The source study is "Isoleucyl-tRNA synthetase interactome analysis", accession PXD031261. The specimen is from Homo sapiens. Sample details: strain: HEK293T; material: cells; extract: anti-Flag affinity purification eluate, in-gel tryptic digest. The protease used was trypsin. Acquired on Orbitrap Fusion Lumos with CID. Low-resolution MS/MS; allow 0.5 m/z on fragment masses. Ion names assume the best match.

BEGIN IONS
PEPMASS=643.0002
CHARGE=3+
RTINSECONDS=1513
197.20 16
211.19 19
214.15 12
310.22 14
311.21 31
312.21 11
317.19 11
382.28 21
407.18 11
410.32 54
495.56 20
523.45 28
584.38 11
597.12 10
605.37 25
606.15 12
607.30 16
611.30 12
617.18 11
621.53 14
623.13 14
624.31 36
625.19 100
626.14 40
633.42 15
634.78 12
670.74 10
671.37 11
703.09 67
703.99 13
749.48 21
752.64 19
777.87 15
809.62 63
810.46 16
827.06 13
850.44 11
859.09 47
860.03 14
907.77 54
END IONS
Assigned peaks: y3 +VAK at 317.19; y7 at 850.44; y12^2 at 703.09; y13^2 +V at 752.64; y14^2 +N at 809.62; y15^2 +V at 859.09; y16^2 +P at 907.77; b2 +IP at 211.19; b3 +V at 310.22; b5 +NV at 523.45; b7 +PE at 749.48; b4-NH3 at 407.18
Proposed sequence: IPVNVPEAQEEM(ox)KEVAK (99%)
Mods: oxidation on M12 | Molecular formula: C83H139N21O29S | Calculated mass: 1925.9768 Da | Backbone bonds with an ion: 8 of 16 | Protein: Bifunctional glutamate/proline--tRNA ligase (EPRS1, P07814) | Protein's organism: Homo sapiens | Neutral mass: 1925.979 Da | Specificity: one end was not made by the enzyme | Order taken from the database: P6-E7, A8-E10, E11-E14, V15-K17